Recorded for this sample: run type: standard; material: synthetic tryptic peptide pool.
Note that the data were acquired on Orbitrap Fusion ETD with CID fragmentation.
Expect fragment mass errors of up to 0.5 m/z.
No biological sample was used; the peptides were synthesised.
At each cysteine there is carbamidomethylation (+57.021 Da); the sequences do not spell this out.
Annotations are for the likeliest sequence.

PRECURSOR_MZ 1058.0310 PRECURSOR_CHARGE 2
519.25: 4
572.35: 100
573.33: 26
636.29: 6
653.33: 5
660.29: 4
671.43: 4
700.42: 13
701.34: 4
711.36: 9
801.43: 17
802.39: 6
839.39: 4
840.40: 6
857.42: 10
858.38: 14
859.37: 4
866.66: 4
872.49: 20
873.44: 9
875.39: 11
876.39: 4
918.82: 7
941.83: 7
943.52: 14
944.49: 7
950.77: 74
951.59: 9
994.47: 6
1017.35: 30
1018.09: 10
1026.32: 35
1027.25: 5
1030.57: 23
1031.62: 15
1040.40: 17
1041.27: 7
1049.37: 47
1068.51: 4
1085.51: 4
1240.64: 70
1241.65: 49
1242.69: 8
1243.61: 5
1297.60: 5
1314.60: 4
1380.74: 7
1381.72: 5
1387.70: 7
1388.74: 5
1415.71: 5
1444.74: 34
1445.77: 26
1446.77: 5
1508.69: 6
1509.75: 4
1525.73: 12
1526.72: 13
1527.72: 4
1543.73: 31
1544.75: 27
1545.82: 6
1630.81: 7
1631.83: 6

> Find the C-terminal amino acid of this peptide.
R, that is, arginine.

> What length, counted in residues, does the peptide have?
22 amino acid residues.

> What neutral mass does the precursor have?
That works out to 2114.047 Da: (m/z − 1.00728) × 2.

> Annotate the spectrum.
* 700.42 = y(7)
* 801.43 = y(8)
* 872.49 = y(9)
* 943.52 = y(10)
* 1030.57 = y(11)
* 1240.64 = y(13)
* 1444.74 = y(15)
* 1630.81 = y(17)
* 866.66 = y(18)++
* 950.77 = y(20)++
* 671.43 = b(7)
* 875.39 = b(9)
* 1085.51 = b(11)
* 1243.61 = b(13)
* 1314.60 = b(14)
* 1415.71 = b(15)
* 653.33 = b(7)-H2O
* 711.36 = b(8)-NH3
* 857.42 = b(9)-H2O
* 858.38 = b(9)-NH3
* 1068.51 = b(11)-NH3
* 1297.60 = b(14)-NH3
* 1525.73 = b(16)-H2O
* 1526.72 = b(16)-NH3
* 572.35 = y(6) or b(6)
* 1543.73 = y(16) or b(16)
* 1049.37 = p-H2O++
* 701.34 = y(7) iso1
* 802.39 = y(8) iso1
* 859.37 = b(9)-NH3 iso1
* 873.44 = y(9) iso1
* 876.39 = b(9) iso1
* 1031.62 = y(11) iso1
* 1241.65 = y(13) iso1
* 1445.77 = y(15) iso1
* 1527.72 = b(16)-NH3 iso1
* 1631.83 = y(17) iso1

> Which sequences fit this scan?
QSPATSVGM(ox)PLSAATQPGSVGR
Estimated probability: 99%

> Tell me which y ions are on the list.
y7, y8, y9, y10, y11, y13, y15, y17, y18 and y20.